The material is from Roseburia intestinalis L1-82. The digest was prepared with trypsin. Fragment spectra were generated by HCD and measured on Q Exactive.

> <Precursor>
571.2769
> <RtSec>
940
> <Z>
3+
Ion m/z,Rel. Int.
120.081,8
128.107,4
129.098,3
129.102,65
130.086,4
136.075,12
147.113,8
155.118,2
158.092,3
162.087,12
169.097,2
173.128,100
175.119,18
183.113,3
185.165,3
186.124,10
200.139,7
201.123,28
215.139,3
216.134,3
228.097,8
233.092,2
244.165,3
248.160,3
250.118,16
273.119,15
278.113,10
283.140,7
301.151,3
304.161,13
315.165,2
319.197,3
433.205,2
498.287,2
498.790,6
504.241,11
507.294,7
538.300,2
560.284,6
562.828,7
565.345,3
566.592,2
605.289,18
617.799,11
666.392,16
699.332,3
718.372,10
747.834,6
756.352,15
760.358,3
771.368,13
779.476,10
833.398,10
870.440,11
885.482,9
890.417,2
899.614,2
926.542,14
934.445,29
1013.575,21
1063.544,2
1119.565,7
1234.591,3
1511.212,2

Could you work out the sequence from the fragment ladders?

Precursor m/z 571.2769 at 3+ works out to 1710.809 Da neutral mass.

From the C-terminus, the y series, with water plus one proton (19.018) as its origin:
y1 175.119: +156.101 = R
y2 304.161: +129.042 = E
y3 433.205: +129.044 = E
y4 504.241: +71.036 = A
y5 605.289: +101.048 = T
y6 718.372: +113.083 = L/I
y7 833.398: +115.026 = D
y8 934.445: +101.047 = T
y10 1119.565: +185.120 = a gap (could be G + K, in either order)
y11 1234.591: +115.026 = D
The last y ion falls 477.23 short of MH+, which corresponds to residues left unassigned

Stepping through the b ions from the N-terminus, beginning from a proton (1.007):
b2 201.123: +200.116 = a gap (could be L/I + S, or T + V, in either order)
b3 315.165: +114.042 = N

Across the two ladders, b 315.165 to the complement of y 1234.591: 163.07 = Y

So far the sequence reads <200.116>NYD<185.120>TDLTAEER, with masses in place of the unread parts. L stands for leucine or isoleucine, which have the same mass.

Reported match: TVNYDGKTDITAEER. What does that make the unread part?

TV weighs 200.116, for the gap of 200.116.
GK weighs 185.116, for the gap of 185.120.
The peptide's calculated mass is 1710.806 Da.

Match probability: 99%
Ion assignments: y1 = 175.119; y2 = 304.161; y3 = 433.205; y4 = 504.241; y5 = 605.289; y6 = 718.372; y7 = 833.398; y8 = 934.445; y10 = 1119.565; y10^2 = 560.284; y11 = 1234.591; y11^2 = 617.799; y12^2 = 699.332; y13^2 = 756.352; b2 = 201.123; b3 = 315.165; y1-NH3 = 158.092; y13-NH3^2 = 747.834; b2-H2O = 183.113; b7-H2O = 760.358; a2 = 173.128; int GK = 186.124; int IT = 215.139; int NY-CO = 250.118; int NY = 278.113; int DGK = 301.151; Y immonium = 136.075